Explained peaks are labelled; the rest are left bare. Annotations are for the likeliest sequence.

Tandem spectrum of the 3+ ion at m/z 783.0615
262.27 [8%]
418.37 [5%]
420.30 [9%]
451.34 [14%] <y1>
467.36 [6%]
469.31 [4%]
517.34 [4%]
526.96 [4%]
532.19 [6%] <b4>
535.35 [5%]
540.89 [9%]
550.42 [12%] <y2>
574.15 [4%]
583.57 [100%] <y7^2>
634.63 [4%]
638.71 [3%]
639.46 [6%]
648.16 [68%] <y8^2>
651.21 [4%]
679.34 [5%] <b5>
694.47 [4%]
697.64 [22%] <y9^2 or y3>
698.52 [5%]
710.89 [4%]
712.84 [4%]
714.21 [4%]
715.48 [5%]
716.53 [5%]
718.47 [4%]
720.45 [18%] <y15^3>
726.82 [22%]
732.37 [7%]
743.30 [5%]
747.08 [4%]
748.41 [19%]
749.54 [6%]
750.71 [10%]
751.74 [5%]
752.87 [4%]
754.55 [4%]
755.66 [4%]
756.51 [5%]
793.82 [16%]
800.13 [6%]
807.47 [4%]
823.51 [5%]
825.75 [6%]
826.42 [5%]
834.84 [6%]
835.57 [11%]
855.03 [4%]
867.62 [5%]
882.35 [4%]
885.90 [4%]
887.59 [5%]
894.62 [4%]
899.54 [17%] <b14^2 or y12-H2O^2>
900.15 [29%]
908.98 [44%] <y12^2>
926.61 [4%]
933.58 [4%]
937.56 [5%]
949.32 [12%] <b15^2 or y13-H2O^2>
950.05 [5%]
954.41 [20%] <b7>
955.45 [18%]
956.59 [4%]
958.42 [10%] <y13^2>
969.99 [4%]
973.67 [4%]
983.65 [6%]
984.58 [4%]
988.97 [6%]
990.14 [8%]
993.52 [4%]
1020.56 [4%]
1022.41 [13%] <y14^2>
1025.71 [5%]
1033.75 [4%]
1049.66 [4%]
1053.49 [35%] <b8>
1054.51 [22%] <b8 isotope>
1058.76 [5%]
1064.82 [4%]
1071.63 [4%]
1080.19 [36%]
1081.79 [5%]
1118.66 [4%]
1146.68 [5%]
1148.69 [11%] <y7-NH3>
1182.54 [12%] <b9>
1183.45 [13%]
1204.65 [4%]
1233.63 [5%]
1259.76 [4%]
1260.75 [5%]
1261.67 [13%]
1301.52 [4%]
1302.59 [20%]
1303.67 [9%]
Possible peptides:
1) [+42.0106]-M[+15.9949]DQVM[+15.9949]QFVEPSRQFVK[+304.2054], 0.99
Mods: acetylation on the N-terminus, oxidation on M1, oxidation on M5 and an iTRAQ 8-plex tag on K16
Formula: C96[13C]7H163N26[15N]O31S2
Mass error: -1.2 ppm
Share of listed intensity explained: 45%
Cleavages seen: 10 of 15

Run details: The material is from Rattus rattus. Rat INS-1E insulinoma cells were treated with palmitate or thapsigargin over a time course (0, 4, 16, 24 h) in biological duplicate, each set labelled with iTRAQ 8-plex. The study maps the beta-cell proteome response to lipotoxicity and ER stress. The sample: material: INS-1E insulinoma cells; strain: INS-1E. Cleavage enzyme: trypsin. The peptide ions were fragmented by CID; the mass spectrometer was LTQ Orbitrap Velos. The fragment scans are low resolution (about ±0.5 m/z).